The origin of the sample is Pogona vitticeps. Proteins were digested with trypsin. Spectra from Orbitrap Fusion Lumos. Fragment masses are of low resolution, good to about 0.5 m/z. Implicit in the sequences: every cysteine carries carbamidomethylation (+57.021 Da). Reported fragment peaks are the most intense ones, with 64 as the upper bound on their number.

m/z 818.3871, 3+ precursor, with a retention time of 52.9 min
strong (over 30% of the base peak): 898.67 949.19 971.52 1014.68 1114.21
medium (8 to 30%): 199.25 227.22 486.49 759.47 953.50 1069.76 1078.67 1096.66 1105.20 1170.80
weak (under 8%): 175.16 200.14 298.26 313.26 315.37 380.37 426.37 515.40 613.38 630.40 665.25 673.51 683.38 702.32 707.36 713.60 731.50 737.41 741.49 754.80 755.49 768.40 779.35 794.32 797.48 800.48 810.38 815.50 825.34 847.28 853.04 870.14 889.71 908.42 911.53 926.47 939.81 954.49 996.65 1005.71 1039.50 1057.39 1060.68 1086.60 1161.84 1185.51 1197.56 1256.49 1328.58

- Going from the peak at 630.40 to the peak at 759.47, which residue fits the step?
  Gap of 129.07 observed, consistent with residue mass 129.04 for glutamate (E).

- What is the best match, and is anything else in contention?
  1) ILAQMTGTEYMQDPDEDALRR [99%]

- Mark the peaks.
  y19^2+ at 1114.21, y17^2+ at 1014.68, y16^2+ at 949.19, y8 at 971.52, y15^2+ at 898.67, y18^2+ at 1078.67, y18-H2O^2+ at 1069.76, y8^2+ at 486.49, a2 at 199.25, y20^2+ at 1170.80, b2 at 227.22, y8-H2O at 953.50, y19-H2O^2+ at 1105.20, y6 at 759.47, y4 at 515.40, y14^2+ at 870.14, y12^2+ at 754.80, y2-H2O at 313.26, y11^2+ at 673.51, y5 at 630.40, b3 at 298.26, y6-H2O at 741.49, y9 at 1086.60, y5-NH3 at 613.38, y1 at 175.16, y6^2+ at 380.37

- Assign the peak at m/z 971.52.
  m/z 971.52 is due to y8, that is, the last 8 residues (PDEDALRR), charge 1+.

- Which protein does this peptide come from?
  LIM domain-binding protein 3 isoform X1 (LDB3, A0A6J0ULN4), residues 290 to 310.

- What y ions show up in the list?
  y1, y4, y5, y6, y8, y9, y11, y12, y14, y15, y16, y17, y18, y19 and y20.